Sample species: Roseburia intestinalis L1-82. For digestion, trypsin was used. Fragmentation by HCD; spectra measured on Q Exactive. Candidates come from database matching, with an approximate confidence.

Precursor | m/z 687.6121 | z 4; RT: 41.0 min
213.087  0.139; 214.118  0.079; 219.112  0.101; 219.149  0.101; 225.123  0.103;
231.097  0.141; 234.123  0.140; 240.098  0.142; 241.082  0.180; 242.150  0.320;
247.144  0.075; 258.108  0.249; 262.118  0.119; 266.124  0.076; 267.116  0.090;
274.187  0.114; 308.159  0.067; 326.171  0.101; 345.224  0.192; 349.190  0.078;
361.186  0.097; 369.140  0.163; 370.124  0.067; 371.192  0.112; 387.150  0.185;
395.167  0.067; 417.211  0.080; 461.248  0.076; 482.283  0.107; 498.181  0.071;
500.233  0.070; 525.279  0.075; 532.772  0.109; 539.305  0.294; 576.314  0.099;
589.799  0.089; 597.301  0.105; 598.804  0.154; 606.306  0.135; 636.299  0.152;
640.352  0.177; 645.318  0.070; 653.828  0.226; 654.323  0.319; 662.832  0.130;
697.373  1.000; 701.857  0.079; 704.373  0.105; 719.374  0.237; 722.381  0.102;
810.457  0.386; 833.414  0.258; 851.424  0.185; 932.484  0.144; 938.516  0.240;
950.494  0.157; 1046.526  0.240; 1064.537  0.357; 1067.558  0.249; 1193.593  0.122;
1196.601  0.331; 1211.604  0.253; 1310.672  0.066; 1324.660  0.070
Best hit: ETILHQEVNFVLQEEQLGTGHAVR (confidence 99%)
Mods: none
Elemental formula: C120H191N35O39
Precursor mass error: +5.6 ppm
Protein match: Bifunctional protein GlmU (glmU_2, C7G8C7)
Protein positions: 62-85
Taxon: Roseburia intestinalis
Measured neutral mass: 2746.419 Da
Order taken from the database: E1-T2, I3-Q6, V23-R24
Peak labels:
213.087  0.139 [b2-H2O]; 214.118  0.079 [internal VN]; 219.112  0.101 [none]; 219.149  0.101 [internal FV-CO]; 225.123  0.103 [none];
231.097  0.141 [b2]; 234.123  0.140 [internal NF-CO]; 240.098  0.142 [internal QE-H2O]; 241.082  0.180 [none]; 242.150  0.320 [internal LQ];
247.144  0.075 [internal FV]; 258.108  0.249 [internal QE]; 262.118  0.119 [internal NF]; 266.124  0.076 [internal HQ]; 267.116  0.090 [none];
274.187  0.114 [y2]; 308.159  0.067 [none]; 326.171  0.101 [b3-H2O]; 345.224  0.192 [y3]; 349.190  0.078 [y7++];
361.186  0.097 [internal VNF]; 369.140  0.163 [internal QEE-H2O]; 370.124  0.067 [none]; 371.192  0.112 [internal LQE]; 387.150  0.185 [internal QEE];
395.167  0.067 [internal HQE]; 417.211  0.080 [b7-H2O++]; 461.248  0.076 [y9-NH3++]; 482.283  0.107 [y4]; 498.181  0.071 [none];
500.233  0.070 [internal LQEE]; 525.279  0.075 [y10-H2O++]; 532.772  0.109 [b9++]; 539.305  0.294 [y5]; 576.314  0.099 [b5-H2O];
589.799  0.089 [y11-H2O++]; 597.301  0.105 [b10-H2O++]; 598.804  0.154 [y11++]; 606.306  0.135 [b10++]; 636.299  0.152 [none];
640.352  0.177 [y6]; 645.318  0.070 [none]; 653.828  0.226 [y12-H2O++]; 654.323  0.319 [y12-NH3++]; 662.832  0.130 [y12++];
697.373  1.000 [y7]; 701.857  0.079 [none]; 704.373  0.105 [b6-H2O]; 719.374  0.237 [y13++]; 722.381  0.102 [b6];
810.457  0.386 [y8]; 833.414  0.258 [b7-H2O]; 851.424  0.185 [b7]; 932.484  0.144 [b8-H2O]; 938.516  0.240 [y9];
950.494  0.157 [b8]; 1046.526  0.240 [b9-H2O]; 1064.537  0.357 [b9]; 1067.558  0.249 [y10]; 1193.593  0.122 [b10-H2O];
1196.601  0.331 [y11]; 1211.604  0.253 [b10]; 1310.672  0.066 [b11]; 1324.660  0.070 [y12]